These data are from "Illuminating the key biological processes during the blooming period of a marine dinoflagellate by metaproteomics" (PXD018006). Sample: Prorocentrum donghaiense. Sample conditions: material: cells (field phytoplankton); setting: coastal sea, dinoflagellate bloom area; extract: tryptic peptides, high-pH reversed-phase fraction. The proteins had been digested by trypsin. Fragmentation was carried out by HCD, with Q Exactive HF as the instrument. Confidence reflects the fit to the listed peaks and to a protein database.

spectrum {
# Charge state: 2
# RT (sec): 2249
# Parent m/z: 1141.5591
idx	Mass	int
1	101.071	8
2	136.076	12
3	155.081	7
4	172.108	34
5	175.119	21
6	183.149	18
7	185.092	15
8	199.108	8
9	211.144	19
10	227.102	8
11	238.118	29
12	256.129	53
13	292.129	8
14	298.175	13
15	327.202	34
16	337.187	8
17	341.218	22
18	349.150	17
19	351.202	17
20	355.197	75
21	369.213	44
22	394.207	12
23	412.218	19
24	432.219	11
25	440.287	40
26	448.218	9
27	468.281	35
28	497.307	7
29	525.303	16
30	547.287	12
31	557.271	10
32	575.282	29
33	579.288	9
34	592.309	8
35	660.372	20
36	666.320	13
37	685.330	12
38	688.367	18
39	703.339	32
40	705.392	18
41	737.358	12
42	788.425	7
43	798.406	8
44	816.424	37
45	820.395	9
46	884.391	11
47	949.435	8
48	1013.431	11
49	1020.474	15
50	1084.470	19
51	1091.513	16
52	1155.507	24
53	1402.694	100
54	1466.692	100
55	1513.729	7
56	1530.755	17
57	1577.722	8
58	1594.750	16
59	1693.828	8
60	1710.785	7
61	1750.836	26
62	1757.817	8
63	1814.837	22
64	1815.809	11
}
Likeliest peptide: IPSAVGYQPTLASEMASFQER (confident, 99%)
Mods: none
Molecular formula: C100H156N26O33S
Monoisotopic mass: 2281.1049 Da
Precursor mass error: -0.5 ppm
Intensity explained: 65%
Bonds covered: 15 of 20
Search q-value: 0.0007
Source protein: H(+)-transporting two-sector ATPase (atpB, A8CCZ5)
Residues: 127-147
Precursor neutral mass: 2281.104 Da
Peak assignments:
101.07  immonium Q
136.08  immonium Y
175.12  y1
183.15  a2
211.14  b2
238.12  int(PSA-H2O)
256.13  int(PSA)
298.18  b3
341.22  a4
349.15  int(GYQ)
351.20  b4-H2O
355.20  int(PSAV)
369.21  b4
412.22  int(PSAVG)
432.22  y3
440.29  a5
448.22  int(VGYQ)
468.28  b5
497.31  a6
525.30  b6
575.28  int(PSAVGY)
579.29  y4
660.37  a7
666.32  y5
685.33  y12(2+)
688.37  b7
737.36  y6
788.43  a8
798.41  b8-H2O
816.42  b8
1084.47  y9
1155.51  y10
1466.69  y13
1577.72  y14-NH3
1594.75  y14
1757.82  y15
1814.84  y16